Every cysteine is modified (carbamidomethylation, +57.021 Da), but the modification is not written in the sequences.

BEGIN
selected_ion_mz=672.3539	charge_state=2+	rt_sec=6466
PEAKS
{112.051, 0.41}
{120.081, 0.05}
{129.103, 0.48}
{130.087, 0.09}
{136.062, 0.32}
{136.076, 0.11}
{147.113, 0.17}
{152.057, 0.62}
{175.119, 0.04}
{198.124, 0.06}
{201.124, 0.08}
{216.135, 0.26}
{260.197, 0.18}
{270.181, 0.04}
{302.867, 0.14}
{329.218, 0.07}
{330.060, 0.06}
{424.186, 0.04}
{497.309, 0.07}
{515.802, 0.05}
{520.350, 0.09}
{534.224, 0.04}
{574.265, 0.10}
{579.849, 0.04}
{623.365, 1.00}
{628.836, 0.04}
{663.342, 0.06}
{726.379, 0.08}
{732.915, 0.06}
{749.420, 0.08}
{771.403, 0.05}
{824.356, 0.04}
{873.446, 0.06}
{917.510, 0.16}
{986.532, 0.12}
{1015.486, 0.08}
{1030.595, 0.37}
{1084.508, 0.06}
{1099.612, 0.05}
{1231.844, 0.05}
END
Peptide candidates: {"SKIS(ph)VNDFIIK": 0.99}
Elemental formula: C58H99N14O20P; Calculated monoisotopic mass: 1342.6898 Da; Cleavages seen: 7 of 10; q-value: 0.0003; From protein: Dihydrolipoyllysine-residue acetyltransferase component of pyruvate dehydrogenase complex, mitochondrial (DLAT, P10515); Neutral mass: 1342.693 Da
Labelled peaks:
147.113,y1 +K
260.197,y2 +I
520.350,y4 +FI
749.420,y6 +ND
1015.486,y8 +S(ph)V
628.836,y10++ +KI
216.135,b2 +SK
329.218,b3 +I
824.356,b7
1084.508,b9 +FI
129.103,y1-H2O
130.087,y1-NH3
917.510,y8-H3PO4
1030.595,y9-H3PO4
515.802,y9-H3PO4++
579.849,y10-H3PO4++
198.124,b2-H2O
497.309,b5-H3PO4
726.379,b7-H3PO4
873.446,b8-H3PO4
986.532,b9-H3PO4
1099.612,b10-H3PO4
623.365,precursor-H3PO4++
663.342,precursor-H2O++
120.081,imm F

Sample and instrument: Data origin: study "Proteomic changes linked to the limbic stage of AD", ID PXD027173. This sample is of Homo sapiens origin. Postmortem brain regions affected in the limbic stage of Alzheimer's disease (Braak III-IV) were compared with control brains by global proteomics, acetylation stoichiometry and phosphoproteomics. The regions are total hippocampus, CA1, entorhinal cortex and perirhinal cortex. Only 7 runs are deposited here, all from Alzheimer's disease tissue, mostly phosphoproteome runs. Enzyme used for proteolysis: trypsin. How were the spectra acquired? On Q Exactive HF, using HCD.